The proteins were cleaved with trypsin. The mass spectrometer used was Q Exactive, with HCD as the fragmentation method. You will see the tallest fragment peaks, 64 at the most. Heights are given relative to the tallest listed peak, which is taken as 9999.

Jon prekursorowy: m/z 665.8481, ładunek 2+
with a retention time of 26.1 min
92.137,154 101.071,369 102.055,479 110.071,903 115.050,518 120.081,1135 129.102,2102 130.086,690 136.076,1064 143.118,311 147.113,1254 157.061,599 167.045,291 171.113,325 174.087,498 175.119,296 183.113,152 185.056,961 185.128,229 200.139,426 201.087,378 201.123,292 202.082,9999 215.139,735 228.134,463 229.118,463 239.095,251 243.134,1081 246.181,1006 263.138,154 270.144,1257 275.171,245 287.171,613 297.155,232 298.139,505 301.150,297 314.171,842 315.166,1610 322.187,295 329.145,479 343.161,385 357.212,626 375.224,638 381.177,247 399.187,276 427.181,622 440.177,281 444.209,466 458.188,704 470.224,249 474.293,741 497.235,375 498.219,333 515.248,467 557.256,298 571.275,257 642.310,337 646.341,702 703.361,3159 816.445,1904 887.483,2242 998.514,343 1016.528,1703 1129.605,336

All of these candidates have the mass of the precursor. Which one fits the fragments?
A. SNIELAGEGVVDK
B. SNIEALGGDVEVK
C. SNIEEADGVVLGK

SNIEALGGDVEVK, listed as B.

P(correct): 99%
Marked peaks:
147.113	y_1
246.181	y_2
375.224	y_3
474.293	y_4
646.341	y_6
703.361	y_7
816.445	y_8
887.483	y_9
1016.528	y_10
1129.605	y_11
202.082	b_2
315.166	b_3
444.209	b_4
515.248	b_5
129.102	y_1-H2O
130.086	y_1-NH3
357.212	y_3-H2O
998.514	y_10-H2O
185.056	b_2-NH3
297.155	b_3-H2O
298.139	b_3-NH3
427.181	b_4-NH3
497.235	b_5-H2O
498.219	b_5-NH3
174.087	a_2
287.171	a_3
115.050	int(GG)
143.118	int(LG-CO)
171.113	int(LG)
185.128	int(AL)
200.139	int(NI-CO)
201.087	int(EA)
201.123	int(VE-CO)
215.139	int(IE-CO)
228.134	int(NI)
229.118	int(VE)
243.134	int(IE)
314.171	int(IEA)
329.145	int(GGDV)
343.161	int(LGGD)
102.055	imm E